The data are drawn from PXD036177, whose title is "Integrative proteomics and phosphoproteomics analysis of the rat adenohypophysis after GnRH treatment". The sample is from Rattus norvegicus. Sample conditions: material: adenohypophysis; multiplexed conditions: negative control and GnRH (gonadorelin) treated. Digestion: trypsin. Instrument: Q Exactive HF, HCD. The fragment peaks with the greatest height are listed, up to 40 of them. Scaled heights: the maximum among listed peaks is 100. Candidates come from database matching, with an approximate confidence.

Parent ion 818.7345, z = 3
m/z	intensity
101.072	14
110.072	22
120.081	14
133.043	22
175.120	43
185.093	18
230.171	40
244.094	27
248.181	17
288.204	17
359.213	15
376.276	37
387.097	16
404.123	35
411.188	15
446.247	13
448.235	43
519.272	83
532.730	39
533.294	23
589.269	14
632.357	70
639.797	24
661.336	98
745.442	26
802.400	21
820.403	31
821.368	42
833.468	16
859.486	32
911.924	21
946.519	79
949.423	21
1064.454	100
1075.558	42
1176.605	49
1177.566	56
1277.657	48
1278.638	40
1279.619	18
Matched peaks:
175.120: y1 +R
288.204: y2 +I
448.235: y3 +C[Carbamidomethyl]
519.272: y4 +A
632.357: y5 +L
745.442: y6 +L
859.486: y7 +N
946.519: y8 +S
1075.558: y9 +E
1176.605: y10 +T
1277.657: y11 +T
359.213: b1 +[TMT6plex]-E
446.247: b2 +S
661.336: b4 +SQ
821.368: b5 +C[Carbamidomethyl]
949.423: b6 +Q
1064.454: b7 +D
244.094: int QD
404.123: int C[Carbamidomethyl]QD
101.072: imm. Q
133.043: imm. C(cam)
230.171: intact tag
What it could be:
1. [TMT6plex]-ESSQC[Carbamidomethyl]QDLTTESNLLAC[Carbamidomethyl]IR: firm
Calculated monoisotopic mass: 2453.1729 Da
Precursor mass error: +3.6 ppm
Explained intensity: 68%
Backbone bonds with an ion: 17 of 18
Source protein: Pro-opiomelanocortin (Pomc, P01194)
Taxon: Rattus norvegicus
Measured neutral mass: 2453.182 Da
Peptide ends: one end was not made by the enzyme
Order not shown by the fragments: S3-Q4